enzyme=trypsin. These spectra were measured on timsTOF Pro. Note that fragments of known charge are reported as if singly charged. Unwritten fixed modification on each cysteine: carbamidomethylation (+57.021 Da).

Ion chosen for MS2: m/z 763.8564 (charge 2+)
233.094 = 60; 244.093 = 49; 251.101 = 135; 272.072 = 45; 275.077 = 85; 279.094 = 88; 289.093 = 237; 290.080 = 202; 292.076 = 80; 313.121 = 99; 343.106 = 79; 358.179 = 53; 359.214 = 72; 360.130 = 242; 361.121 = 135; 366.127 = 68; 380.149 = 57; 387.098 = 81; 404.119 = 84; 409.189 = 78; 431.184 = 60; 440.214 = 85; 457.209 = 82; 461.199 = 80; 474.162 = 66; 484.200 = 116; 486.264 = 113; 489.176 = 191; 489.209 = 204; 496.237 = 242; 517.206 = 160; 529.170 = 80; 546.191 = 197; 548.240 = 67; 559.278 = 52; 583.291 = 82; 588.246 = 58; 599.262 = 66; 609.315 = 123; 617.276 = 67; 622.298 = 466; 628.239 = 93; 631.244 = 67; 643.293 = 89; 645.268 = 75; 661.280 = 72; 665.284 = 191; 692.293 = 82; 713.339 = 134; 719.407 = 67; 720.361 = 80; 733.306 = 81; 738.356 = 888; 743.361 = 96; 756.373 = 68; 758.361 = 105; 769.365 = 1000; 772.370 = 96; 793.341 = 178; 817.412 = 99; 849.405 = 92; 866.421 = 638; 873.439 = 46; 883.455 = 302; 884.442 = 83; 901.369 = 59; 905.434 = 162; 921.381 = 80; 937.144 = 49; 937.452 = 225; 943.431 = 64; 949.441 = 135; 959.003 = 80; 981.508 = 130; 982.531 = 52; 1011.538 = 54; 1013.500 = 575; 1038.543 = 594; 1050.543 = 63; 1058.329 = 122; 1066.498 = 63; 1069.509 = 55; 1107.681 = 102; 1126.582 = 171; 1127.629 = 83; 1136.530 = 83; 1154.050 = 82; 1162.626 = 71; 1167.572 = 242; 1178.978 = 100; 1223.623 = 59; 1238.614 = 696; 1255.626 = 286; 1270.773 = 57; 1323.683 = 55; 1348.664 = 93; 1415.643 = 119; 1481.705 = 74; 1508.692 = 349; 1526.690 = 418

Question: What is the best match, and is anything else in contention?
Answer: CQAEGVLFFQGDR [0.99]

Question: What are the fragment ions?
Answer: 272.072: b2-NH3+, 289.093: b2+, 343.106: b3-NH3+, 360.130: b3+, 457.209: y4-H2O+, 489.176: b4+, 529.170: b5-NH3+, 546.191: b5+, 622.298: y5+, 628.239: b6-NH3+, 645.268: b6+, 758.361: b7+, 769.365: y6+, 905.434: b8+, 981.508: y8+, 1038.543: y9+, 1167.572: y10+, 1238.614: y11+, 1348.664: y12-H2O+

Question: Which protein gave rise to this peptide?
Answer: Hemopexin (HPX, P02790), residues 154 to 166.

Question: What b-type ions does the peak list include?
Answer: b2, b3, b4, b5, b6, b7 and b8.